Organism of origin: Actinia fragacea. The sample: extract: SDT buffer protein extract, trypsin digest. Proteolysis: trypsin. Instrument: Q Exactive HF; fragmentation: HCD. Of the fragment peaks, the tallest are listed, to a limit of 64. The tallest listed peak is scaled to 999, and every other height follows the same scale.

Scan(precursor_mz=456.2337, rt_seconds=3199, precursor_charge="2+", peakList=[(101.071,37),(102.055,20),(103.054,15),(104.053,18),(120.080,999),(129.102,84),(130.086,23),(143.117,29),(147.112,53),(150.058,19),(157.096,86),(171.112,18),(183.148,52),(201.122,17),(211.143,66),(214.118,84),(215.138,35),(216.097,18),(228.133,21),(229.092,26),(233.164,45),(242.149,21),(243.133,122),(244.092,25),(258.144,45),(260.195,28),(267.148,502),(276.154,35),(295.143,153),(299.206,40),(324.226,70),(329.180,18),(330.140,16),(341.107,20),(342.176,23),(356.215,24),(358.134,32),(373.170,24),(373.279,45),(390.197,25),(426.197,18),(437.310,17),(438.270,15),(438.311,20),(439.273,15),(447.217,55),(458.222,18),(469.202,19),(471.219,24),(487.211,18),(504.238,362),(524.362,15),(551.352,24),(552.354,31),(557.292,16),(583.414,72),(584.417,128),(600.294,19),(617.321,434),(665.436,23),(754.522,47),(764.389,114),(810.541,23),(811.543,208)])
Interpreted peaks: 147.112 is y(1) +K, 276.154 is y(2) +E, 390.197 is y(3) +N, 447.217 is y(4) +G, 504.238 is y(5) +G, 617.321 is y(6) +L, 764.389 is y(7) +F, 295.143 is b(2) +FF, 129.102 is y(1)-H2O, 130.086 is y(1)-NH3, 258.144 is y(2)-H2O, 373.170 is y(3)-NH3, 487.211 is y(5)-NH3, 600.294 is y(6)-NH3, 267.148 is a(2), 143.117 is int. LG-CO, 171.112 is int. LG, 216.097 is int. NE-CO, 228.133 is int. LGG, 229.092 is int. GGN, 244.092 is int. NE, 342.176 is int. LGGN, 358.134 is int. GGNE, 102.055 is imm E, 120.080 is imm F
Peptide call: FFLGGNEK
Confidence in the match: 99%
Molecular formula: C43H62N10O12
Precursor error: -2.2 ppm
Intensity explained: 66%
Neutral mass: 910.453 Da
Cleavage: one end was not made by the enzyme
Residues the ladder does not order: none